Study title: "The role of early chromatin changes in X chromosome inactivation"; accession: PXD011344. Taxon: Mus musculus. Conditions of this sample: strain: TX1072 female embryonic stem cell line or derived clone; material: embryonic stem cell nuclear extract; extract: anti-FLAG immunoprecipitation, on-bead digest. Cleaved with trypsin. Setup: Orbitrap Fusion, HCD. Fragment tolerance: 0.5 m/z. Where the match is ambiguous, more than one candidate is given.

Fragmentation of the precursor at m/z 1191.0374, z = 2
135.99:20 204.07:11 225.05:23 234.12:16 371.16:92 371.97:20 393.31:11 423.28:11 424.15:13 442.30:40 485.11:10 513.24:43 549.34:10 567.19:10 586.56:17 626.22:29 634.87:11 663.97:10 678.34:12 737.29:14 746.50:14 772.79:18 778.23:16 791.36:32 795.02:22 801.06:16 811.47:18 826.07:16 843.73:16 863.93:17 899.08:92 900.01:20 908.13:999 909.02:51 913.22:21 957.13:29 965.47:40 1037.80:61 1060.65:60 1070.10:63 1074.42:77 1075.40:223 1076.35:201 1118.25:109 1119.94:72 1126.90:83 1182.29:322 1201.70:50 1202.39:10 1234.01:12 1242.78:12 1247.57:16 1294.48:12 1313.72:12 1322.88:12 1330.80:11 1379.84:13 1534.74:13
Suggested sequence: GSYGSDPEEEEYRQQLAAHSK
Confidence in the match: 0.99
Chemical formula: C100H149N29O39 | Calculated monoisotopic mass: 2380.0567 Da | Error: +1.5 ppm | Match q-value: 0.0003 | Species: Mus musculus | Measured neutral mass: 2380.060 Da
Peak assignments:
135.99 20 immonium Y
204.07 11 unassigned
225.05 23 unassigned
234.12 16 unassigned
371.16 92 y3
371.97 20 y3 13C
393.31 11 unassigned
423.28 11 unassigned
424.15 13 unassigned
442.30 40 y4
485.11 10 unassigned
513.24 43 y5
549.34 10 unassigned
567.19 10 unassigned
586.56 17 unassigned
626.22 29 y6
634.87 11 unassigned
663.97 10 unassigned
678.34 12 unassigned
737.29 14 unassigned
746.50 14 unassigned
772.79 18 unassigned
778.23 16 unassigned
791.36 32 unassigned
795.02 22 y13++
801.06 16 unassigned
811.47 18 unassigned
826.07 16 unassigned
843.73 16 unassigned
863.93 17 unassigned
899.08 92 y15-H2O++
900.01 20 unassigned
908.13 999 y15++
909.02 51 unassigned
913.22 21 unassigned
957.13 29 unassigned
965.47 40 y16++
1037.80 61 y18++
1060.65 60 unassigned
1070.10 63 unassigned
1074.42 77 b19++
1075.40 223 unassigned
1076.35 201 unassigned
1118.25 109 b20++
1119.94 72 unassigned
1126.90 83 unassigned
1182.29 322 precursor-H2O++
1201.70 50 y10
1202.39 10 unassigned
1234.01 12 unassigned
1242.78 12 unassigned
1247.57 16 unassigned
1294.48 12 unassigned
1313.72 12 unassigned
1322.88 12 unassigned
1330.80 11 unassigned
1379.84 13 unassigned
1534.74 13 unassigned